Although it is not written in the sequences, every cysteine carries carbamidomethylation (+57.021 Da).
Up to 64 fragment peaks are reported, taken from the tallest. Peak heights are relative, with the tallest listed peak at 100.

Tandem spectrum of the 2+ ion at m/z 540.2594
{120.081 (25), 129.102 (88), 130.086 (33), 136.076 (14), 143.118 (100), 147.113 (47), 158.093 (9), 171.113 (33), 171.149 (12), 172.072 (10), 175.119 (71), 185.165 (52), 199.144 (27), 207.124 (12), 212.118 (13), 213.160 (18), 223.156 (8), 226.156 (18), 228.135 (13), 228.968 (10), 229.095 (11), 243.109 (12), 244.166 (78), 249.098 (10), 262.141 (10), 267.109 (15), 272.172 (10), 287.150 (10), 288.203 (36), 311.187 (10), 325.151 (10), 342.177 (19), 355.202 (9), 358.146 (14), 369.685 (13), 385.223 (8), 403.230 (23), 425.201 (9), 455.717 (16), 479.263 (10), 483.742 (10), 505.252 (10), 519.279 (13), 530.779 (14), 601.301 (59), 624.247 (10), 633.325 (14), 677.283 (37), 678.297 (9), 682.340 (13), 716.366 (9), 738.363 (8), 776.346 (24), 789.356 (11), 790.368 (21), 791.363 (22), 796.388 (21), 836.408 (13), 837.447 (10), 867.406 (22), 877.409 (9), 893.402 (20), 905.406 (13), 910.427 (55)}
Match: FREEDVER
Certainty: 70%
Next best: none of these (30%)
Fragment matches: 120.081 F immonium, 158.093 y1-NH3+, 175.119 y1+, 287.150 b2-NH3+, 385.223 y3-H2O+, 403.230 y3+, 677.283 b5+, 776.346 b6+, 877.409 a7+, 905.406 b7+

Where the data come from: The sample: organism: Metallosphaera javensis; material: whole cells; treatment: none (host monoculture). Cleaved with trypsin. Recorded with HCD fragmentation (instrument: Orbitrap Exploris 480).